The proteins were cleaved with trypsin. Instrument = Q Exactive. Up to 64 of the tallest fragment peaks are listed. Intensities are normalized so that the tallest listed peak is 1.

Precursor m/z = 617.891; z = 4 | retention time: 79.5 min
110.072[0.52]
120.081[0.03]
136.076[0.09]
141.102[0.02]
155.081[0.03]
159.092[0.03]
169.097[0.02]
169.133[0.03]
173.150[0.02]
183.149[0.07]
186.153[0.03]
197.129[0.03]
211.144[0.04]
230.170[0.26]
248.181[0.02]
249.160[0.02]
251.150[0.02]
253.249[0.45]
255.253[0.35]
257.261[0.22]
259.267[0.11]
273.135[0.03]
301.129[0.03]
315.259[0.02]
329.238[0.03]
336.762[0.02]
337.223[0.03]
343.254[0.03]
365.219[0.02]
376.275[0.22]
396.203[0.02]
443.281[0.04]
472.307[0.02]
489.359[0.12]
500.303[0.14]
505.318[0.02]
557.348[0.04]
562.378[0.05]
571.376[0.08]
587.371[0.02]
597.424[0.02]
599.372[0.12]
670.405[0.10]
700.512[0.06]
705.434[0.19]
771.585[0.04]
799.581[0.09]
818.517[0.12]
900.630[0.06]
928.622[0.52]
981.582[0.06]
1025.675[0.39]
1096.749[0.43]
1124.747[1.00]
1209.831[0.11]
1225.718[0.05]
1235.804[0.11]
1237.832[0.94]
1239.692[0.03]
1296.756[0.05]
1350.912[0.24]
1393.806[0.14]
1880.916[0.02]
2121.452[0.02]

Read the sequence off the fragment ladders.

Converting the precursor at m/z 617.891 (4+) to neutral mass gives 2467.535 Da.

Here is the y series, read from the C-terminus and starting from water plus a proton (19.018):
y1 376.275: +357.257 = K(+229.16)
y2 489.359: +113.084 = L/I
y4 705.434: +216.075 = a gap (could be C + L/I, or D + T, or E + S, in either order)
y5 818.517: +113.083 = L/I
y6 981.582: +163.065 = Y
Last y -> MH+ (whole peptide): 1486.96 = an unread stretch

In the b series, reading runs from the N-terminus and begins at a proton (1.007):
b1 343.254: +342.247 = L/I with the terminal +229.16
b2 700.512: +357.258 = K(+229.16)
b3 799.581: +99.069 = V
b4 928.622: +129.041 = E
b5 1025.675: +97.053 = P
b6 1124.747: +99.072 = V
b7 1237.832: +113.085 = L/I
b8 1350.912: +113.080 = L/I

Joining the ladders at b 1350.912 and y 981.582: 137.06 = H

Result: [TMT6plex]-LK[TMT6plex]VEPVLLHYL<216.075>LK[TMT6plex], incomplete where a mass is shown. L = Leu or Ile.

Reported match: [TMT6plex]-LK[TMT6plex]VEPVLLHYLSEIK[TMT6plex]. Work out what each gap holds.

The gap of 216.075 is SE, calculated 216.075.
The whole peptide comes to 2467.539 Da, against 2467.535 measured.

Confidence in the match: very strong
Assigned peaks: 1124.747 (b6); 1237.832 (b7); 110.072 (immonium H); 928.622 (b4); 1096.749 (a6); 1025.675 (b5); 230.170 (intact tag); 1350.912 (b8); 376.275 (y1); 705.434 (y4); 818.517 (y5); 489.359 (y2); 1209.831 (a7); 136.076 (immonium Y); 799.581 (b3); 900.630 (a4); 700.512 (b2); 981.582 (y6); 771.585 (a3); 273.135 (int. HY-CO); 343.254 (b1); 169.133 (int. PV-CO); 197.129 (int. PV); 301.129 (int. HY); 315.259 (a1); 251.150 (int. LH)